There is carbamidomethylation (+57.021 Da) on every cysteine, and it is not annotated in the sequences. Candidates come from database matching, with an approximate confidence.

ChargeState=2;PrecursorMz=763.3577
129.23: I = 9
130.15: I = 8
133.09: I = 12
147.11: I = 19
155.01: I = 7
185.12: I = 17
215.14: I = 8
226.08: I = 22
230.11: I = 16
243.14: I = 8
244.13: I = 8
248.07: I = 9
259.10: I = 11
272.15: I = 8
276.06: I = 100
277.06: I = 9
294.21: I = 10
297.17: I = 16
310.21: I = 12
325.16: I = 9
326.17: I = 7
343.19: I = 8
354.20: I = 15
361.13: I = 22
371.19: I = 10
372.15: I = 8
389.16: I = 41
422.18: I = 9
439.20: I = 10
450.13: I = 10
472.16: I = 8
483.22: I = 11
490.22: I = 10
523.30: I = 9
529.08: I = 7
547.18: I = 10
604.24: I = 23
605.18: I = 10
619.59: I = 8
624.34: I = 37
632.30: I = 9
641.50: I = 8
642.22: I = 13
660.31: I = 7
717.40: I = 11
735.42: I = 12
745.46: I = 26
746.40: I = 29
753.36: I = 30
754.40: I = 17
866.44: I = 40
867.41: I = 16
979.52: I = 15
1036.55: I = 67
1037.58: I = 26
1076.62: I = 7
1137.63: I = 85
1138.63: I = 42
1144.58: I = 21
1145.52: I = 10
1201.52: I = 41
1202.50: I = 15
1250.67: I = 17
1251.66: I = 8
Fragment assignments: 147.11 is y1, 310.21 is y2, 439.20 is y3, 624.34 is y5, 753.36 is y6, 866.44 is y7, 979.52 is y8, 1036.55 is y9, 1137.63 is y10, 1250.67 is y11, 276.06 is b2, 389.16 is b3, 490.22 is b4, 547.18 is b5, 660.31 is b6, 422.18 is y3-NH3, 371.19 is b3-H2O, 472.16 is b4-H2O, 529.08 is b5-H2O, 642.22 is b6-H2O, 133.09 is a1, 248.07 is a2, 361.13 is a3, 632.30 is a6, 867.41 is y7 13C, 1037.58 is y9 13C, 1138.63 is y10 13C, 1251.66 is y11 13C
Best match: CDITGLLEGQEYK
Confidence: fairly high
Lower-ranked matches: nothing close
Modified residues: only the fixed ones; Theoretical neutral mass: 1524.7130 Da; Mass error: -8.0 ppm; Intensity explained: 59%; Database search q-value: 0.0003; Protein: Titin (TTN, Q8WZ42); Residues: 16181-16193; Residues the ladder does not order: C1-D2, G9-Q10

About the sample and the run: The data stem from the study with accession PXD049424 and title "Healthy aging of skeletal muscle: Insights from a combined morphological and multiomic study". The sample comes from Homo sapiens. Conditions of this sample: material: skeletal muscle biopsy; clinical group: healthy (no neuromuscular disorder); extract: whole tissue protein lysate, tryptic digest. The digest was prepared with trypsin. These are HCD spectra acquired on Orbitrap Fusion Lumos. The fragment scans are low resolution (about ±0.5 m/z).